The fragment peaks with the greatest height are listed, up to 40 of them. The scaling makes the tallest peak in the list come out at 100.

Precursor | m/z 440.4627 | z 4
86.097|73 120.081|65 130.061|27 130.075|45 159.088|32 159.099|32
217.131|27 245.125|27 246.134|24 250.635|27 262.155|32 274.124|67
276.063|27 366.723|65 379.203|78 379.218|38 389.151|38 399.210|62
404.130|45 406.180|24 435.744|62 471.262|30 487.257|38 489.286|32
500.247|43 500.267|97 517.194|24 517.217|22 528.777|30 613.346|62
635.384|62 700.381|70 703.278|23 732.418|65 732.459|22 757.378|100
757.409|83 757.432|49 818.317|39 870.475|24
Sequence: IC[+57.0215]DQWDALGSLTHSR (prob. 99%)
Calculated mass: 1757.8155 Da; Precursor error: +3.5 ppm; Share of listed intensity explained: 52%; Backbone bonds with an ion: 12 of 14; Species: Homo sapiens; Order not fixed by the main ion series: I1-C2, S14-R15
What each peak is: {"500.267": "y4", "757.409": "y7", "379.203": "y7++", "86.097": "imm. L/I", "700.381": "y6", "274.124": "b2", "435.744": "y8++", "399.210": "y3", "613.346": "y5", "818.317": "b6", "389.151": "b3", "262.155": "y2", "471.262": "y9++", "528.777": "y10++", "250.635": "y4++", "245.125": "y2-NH3", "870.475": "y8", "703.278": "b5", "517.217": "b4"}

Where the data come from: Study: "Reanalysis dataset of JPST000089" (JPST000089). Organism of origin: Homo sapiens. The sample: strain: TIG-120; material: dermal fibroblast cells. Protease: trypsin. Acquisition instrument: TripleTOF 5600.